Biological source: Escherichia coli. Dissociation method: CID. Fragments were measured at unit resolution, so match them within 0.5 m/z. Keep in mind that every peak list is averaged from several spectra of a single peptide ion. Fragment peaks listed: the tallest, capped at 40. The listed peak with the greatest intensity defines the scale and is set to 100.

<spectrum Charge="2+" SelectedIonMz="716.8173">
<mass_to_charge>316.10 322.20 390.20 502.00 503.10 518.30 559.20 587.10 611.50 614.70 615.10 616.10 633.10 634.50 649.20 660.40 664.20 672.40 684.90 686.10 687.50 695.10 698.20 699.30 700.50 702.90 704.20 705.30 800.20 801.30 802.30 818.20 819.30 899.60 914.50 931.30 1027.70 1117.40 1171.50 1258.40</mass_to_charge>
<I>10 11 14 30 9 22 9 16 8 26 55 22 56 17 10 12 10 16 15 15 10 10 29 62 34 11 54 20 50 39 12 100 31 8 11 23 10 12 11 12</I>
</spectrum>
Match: Q[-17.0265]GM[+15.9949]WLNADQQSR
How sure: 99%
Formula: C59H89N19O21S
Calculated monoisotopic mass: 1431.6201 Da
Share of listed intensity explained: 56%
Protein match: Aerobic glycerol-3-phosphate dehydrogenase (glpD, P13035)
Location: 473-484
Order not fixed by the main ion series: Q1-M3, Q10-S11
Assigned peaks:
390.20: y(3)
518.30: y(4)
633.10: y(5)
704.20: y(6)
818.20: y(7)
931.30: y(8)
1117.40: y(9)
559.20: y(9)^2+
316.10: b(3)
502.00: b(4)
615.10: b(5)
800.20: b(7)
1258.40: b(11)
587.10: a(5)
503.10: b(4) iso1
705.30: y(6) iso1
819.30: y(7) iso1